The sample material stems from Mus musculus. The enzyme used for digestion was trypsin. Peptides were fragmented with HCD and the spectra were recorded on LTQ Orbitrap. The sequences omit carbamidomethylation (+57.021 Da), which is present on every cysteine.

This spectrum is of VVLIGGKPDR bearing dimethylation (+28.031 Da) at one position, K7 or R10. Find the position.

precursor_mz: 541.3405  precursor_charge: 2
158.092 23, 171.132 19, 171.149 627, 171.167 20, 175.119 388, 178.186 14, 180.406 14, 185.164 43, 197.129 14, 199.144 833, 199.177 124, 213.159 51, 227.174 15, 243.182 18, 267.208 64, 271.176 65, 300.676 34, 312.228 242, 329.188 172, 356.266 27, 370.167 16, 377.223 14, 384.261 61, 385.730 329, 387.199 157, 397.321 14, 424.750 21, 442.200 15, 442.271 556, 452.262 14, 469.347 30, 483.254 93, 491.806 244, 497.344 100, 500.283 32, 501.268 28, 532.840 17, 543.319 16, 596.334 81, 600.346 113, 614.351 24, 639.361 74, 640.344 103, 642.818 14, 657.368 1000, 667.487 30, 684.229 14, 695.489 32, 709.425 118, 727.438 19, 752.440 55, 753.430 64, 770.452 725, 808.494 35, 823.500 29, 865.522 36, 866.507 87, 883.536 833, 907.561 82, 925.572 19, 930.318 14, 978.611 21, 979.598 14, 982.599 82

The answer is K7, corresponding to VVLIGGK(+28.03)PDR. Take y1 at 175.119, y3 at 387.199 and b9 at 907.561: this evidence fits K7 and not R10.

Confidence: 0.90
Fragment annotation: 175.12 [y1] | 387.20 [y3] | 543.32 [y4] | 600.35 [y5] | 300.68 [y5 2+] | 657.37 [y6] | 329.19 [y6 2+] | 770.45 [y7] | 385.73 [y7 2+] | 883.54 [y8] | 442.27 [y8 2+] | 982.60 [y9] | 491.81 [y9 2+] | 199.14 [b2] | 312.23 [b3] | 907.56 [b9] | 158.09 [y1-NH3] | 639.36 [y6-H2O] | 640.34 [y6-NH3] | 752.44 [y7-H2O] | 753.43 [y7-NH3] | 865.52 [y8-H2O] | 866.51 [y8-NH3] | 171.15 [a2] | 185.16 [internal VL-CO] | 213.16 [internal VL] | 227.17 [internal LI] | 271.18 [internal GGK(+28.03)] | 384.26 [internal IGGK(+28.03)]